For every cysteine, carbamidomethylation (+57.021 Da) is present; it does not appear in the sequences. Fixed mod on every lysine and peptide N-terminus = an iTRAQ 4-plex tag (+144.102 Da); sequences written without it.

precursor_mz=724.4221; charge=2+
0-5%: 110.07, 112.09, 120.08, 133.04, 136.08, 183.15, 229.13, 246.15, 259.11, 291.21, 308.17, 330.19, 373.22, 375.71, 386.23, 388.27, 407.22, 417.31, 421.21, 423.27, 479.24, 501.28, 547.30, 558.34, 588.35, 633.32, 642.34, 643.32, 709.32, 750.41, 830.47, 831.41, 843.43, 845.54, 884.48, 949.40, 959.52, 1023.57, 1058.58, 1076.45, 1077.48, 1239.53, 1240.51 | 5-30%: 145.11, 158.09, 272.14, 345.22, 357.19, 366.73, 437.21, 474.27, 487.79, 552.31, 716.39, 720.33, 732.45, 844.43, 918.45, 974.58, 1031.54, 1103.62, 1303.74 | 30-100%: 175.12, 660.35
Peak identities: y1 = 175.12 | y2 = 246.15 | y3 = 345.22 | y4 = 474.27 | y6 = 716.39 | y7 = 831.41 | y8 = 918.45 | y9 = 1031.54 | b1 = 417.31 | b4 = 732.45 | b5 = 845.54 | b5(2+) = 423.27 | b6 = 974.58 | b6(2+) = 487.79 | b7 = 1103.62 | b7(2+) = 552.31 | y1-17 = 158.09 | y2-17 = 229.13 | Imm-R-17 = 112.09 | whole tag = 145.11
ID: KLSDLEEVAR (99%)
PTMs: only the fixed ones; Calculated monoisotopic mass: 1446.8286 Da; Precursor mass error: +0.7 ppm; Precursor neutral mass: 1446.830 Da; Order not shown by the fragments: none

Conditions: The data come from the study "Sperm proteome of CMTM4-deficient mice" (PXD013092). The sample was taken from Mus musculus. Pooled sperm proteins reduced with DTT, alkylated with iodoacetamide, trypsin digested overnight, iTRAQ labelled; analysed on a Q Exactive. The digest was prepared with trypsin. Recorded on Q Exactive.